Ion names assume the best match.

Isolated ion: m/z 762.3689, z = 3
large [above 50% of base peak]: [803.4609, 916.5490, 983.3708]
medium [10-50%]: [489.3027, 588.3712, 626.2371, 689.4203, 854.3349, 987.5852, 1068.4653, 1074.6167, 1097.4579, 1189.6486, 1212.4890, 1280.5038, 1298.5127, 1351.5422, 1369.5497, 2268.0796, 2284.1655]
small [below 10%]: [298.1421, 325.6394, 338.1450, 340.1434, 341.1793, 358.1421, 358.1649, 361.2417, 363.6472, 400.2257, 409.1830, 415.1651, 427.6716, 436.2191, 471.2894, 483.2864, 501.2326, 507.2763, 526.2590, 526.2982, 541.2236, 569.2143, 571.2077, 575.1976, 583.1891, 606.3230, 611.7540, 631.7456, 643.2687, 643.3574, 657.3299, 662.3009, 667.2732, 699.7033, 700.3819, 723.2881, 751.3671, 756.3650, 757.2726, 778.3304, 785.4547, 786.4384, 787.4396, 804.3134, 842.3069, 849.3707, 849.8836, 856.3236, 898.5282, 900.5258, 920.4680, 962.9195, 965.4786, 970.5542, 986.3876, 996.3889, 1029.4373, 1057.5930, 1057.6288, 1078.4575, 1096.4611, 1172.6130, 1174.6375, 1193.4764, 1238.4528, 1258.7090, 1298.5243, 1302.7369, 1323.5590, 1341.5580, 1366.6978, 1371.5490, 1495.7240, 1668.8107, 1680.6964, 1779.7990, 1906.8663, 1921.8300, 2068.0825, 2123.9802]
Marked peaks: y3 +TLK = 361.2417, y4 +Q = 489.3027, y5 +V = 588.3712, y6 +T = 689.4203, y7 +N = 803.4609, y8 +L = 916.5490, y9 +A = 987.5852, y10 +S = 1074.6167, y11 +D = 1189.6486, y12 +I = 1302.7369, b3 +AHE = 338.1450, b4 +A = 409.1830, b5 +C(+57.02) = 569.2143, b6 +G = 626.2371, b7 +P = 723.2881, b8 +M = 854.3349, b8++ = 427.6716, b9 +E = 983.3708, b10 +I = 1096.4611, b12 +DS = 1298.5127, b13 +A = 1369.5497, b16++ +LNT = 849.3707, b18++ +VQ = 962.9195, y4-H2O = 471.2894, y7-H2O = 785.4547, y7-NH3 = 786.4384, y8-H2O = 898.5282, y9-NH3 = 970.5542, y10-NH3 = 1057.5930, y11-NH3 = 1172.6130, y12-NH3++ = 643.3574, y18-H2O++ = 965.4786, b10-H2O = 1078.4575, b11-H2O = 1193.4764, b12-H2O = 1280.5038, b13-H2O = 1351.5422, b16-NH3 = 1680.6964, b18-H2O = 1906.8663, a5 = 541.2236, a10 = 1068.4653, a13 = 1341.5580, parent-H2O+++ = 756.3650, PME internal = 358.1421, GPME internal = 415.1651
Potential peptides: {"AHEAC(+57.02)GPMEIDSALNTVQTLK": "almost certain"}
Mods: carbamidomethylation on C5; Formula: C95H157N27O34S2; Monoisotopic mass: 2284.0828 Da; Precursor mass error: +0.9 ppm; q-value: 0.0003; Precursor neutral mass: 2284.085 Da; Residues the ladder does not order: A1-E3, T19-K21

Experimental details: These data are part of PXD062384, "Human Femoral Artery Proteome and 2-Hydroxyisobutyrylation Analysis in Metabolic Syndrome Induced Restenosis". Biological source: Homo sapiens. Digestion enzyme: trypsin. What were the spectra measured on? timsTOF Pro. These are deconvoluted peaks, so an ion of higher charge, the precursor included, can appear at its 1+ m/z.